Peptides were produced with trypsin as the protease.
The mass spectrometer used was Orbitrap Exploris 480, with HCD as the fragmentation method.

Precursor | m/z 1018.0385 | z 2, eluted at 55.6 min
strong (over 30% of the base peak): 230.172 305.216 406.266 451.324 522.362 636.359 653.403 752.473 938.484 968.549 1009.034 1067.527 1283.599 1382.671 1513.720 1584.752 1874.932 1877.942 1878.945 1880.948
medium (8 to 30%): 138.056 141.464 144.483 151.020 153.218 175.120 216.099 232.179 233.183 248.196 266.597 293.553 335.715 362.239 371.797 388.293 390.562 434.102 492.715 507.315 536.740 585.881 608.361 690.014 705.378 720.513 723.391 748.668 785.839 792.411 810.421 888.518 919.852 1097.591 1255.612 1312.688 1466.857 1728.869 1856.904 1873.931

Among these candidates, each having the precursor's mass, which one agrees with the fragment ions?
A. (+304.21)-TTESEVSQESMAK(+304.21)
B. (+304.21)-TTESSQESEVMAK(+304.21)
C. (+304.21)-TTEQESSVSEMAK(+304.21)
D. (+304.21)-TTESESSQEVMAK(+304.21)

The peptide is (+304.21)-TTESSQESEVMAK(+304.21) (B).

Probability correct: 99%
Identified fragments: [(216.099, "internal SQ"), (305.216, "whole tag"), (406.266, "b1"), (451.324, "y1"), (507.315, "b2"), (522.362, "y2"), (608.361, "a3"), (636.359, "b3"), (653.403, "y3"), (705.378, "b4-H2O"), (723.391, "b4"), (752.473, "y4"), (792.411, "b5-H2O"), (810.421, "b5"), (938.484, "b6"), (968.549, "y6"), (1009.034, "precursor-H2O 2+"), (1067.527, "b7"), (1097.591, "y7"), (1255.612, "a9"), (1283.599, "b9"), (1312.688, "y9"), (1382.671, "b10"), (1513.720, "b11"), (1584.752, "b12")]